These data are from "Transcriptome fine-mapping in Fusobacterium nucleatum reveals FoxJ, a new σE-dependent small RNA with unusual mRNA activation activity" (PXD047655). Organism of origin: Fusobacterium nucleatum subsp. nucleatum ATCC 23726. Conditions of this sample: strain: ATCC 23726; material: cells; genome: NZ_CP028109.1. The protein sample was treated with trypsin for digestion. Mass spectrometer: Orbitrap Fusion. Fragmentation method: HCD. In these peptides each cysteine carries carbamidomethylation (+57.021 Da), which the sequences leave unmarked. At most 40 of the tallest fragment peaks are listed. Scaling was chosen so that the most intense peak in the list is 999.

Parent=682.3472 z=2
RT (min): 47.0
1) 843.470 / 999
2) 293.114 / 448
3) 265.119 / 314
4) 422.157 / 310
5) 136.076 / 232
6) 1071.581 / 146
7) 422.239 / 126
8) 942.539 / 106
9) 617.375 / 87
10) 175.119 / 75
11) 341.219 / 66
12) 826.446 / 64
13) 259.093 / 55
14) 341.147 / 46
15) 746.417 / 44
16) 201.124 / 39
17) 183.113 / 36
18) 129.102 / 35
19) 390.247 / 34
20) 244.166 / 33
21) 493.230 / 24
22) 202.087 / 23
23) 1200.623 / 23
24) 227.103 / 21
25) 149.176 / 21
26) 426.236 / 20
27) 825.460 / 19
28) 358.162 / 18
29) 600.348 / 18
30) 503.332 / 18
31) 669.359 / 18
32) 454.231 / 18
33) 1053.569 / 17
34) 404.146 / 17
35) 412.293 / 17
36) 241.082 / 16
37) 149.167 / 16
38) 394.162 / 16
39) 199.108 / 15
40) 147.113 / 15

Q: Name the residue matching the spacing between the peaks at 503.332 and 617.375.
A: Gap: 114.043 | Match: asparagine (N) | Residue mass: 114.043

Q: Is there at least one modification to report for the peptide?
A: Negative.

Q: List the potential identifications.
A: YEEVPENISKR
Reliability: firm, 99%

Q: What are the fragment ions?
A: 843.47 = y7; 293.11 = b2; 265.12 = a2; 422.16 = b3; 136.08 = immonium Y; 1071.58 = y9; 422.24 = y7++; 942.54 = y8; 617.38 = y5; 175.12 = y1; 826.45 = y7-NH3; 259.09 = EE internal; 341.15 = PEN internal; 746.42 = y6; 201.12 = IS internal; 183.11 = IS-H2O internal; 390.25 = y3; 1200.62 = y10; 227.10 = PE internal; 825.46 = y7-H2O; 358.16 = EEV internal; 600.35 = y5-NH3; 503.33 = y4; 669.36 = PENISK internal; 454.23 = PENI internal; 1053.57 = y9-H2O; 404.15 = b3-H2O; 241.08 = EE-H2O internal; 394.16 = a3; 199.11 = PE-CO internal

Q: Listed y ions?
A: y1, y3, y4, y5, y6, y7, y8, y9 and y10.

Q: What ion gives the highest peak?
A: m/z 843.470: y7, the last 7 residues (PENISKR), charge 1+.